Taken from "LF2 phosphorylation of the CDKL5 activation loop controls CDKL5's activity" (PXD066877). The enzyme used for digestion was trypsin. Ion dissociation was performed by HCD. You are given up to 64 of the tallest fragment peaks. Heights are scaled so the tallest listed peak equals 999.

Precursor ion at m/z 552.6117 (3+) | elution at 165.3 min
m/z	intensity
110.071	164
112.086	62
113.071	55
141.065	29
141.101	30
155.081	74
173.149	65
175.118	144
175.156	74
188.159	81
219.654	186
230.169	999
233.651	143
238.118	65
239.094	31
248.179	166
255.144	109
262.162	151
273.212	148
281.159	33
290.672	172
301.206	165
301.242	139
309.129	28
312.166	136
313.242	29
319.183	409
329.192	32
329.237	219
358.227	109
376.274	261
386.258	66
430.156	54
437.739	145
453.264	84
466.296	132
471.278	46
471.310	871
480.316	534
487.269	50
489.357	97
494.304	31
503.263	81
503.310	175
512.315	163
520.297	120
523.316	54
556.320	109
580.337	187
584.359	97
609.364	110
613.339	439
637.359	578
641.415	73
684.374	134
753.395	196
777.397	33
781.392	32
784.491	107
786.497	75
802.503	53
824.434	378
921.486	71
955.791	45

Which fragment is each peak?
whole tag = 230.169; b5+ = 637.359; y7+ = 613.339; b5++ = 319.183; y10-H3PO4+ = 824.434; b1+ = 329.237; y9-H3PO4+ = 753.395; b4+ = 580.337; b4++ = 290.672; imm H = 110.071; b3++ = 262.162; b8-H3PO4++ = 437.739; y1+ = 175.118; b2++ = 233.651; a1+ = 301.242; y3-NH3+ = 312.166; y8+ = 684.374; b2+ = 466.296; a5+ = 609.364; y2-NH3+ = 255.144; y6+ = 556.320; internal GP = 155.081; y11-H3PO4+ = 921.486; imm R-NH3 = 112.086; b3+ = 523.316; y3+ = 329.192; internal HGGG = 309.129

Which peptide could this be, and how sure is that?
[TMT6plex]-VHGGGPAS[Phospho]AGGGLGPR (prob. 0.99)

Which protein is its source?
Uncharacterized protein (CHLRE_10g440550v5, A0A2K3DAH4), residues 3623 to 3638.

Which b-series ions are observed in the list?
b1, b2, b3, b4 and b5.

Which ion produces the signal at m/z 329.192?
The peak at m/z 329.192 is assigned to y3+, which represents the last 3 residues (GPR), charge 1+.

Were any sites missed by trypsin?
No.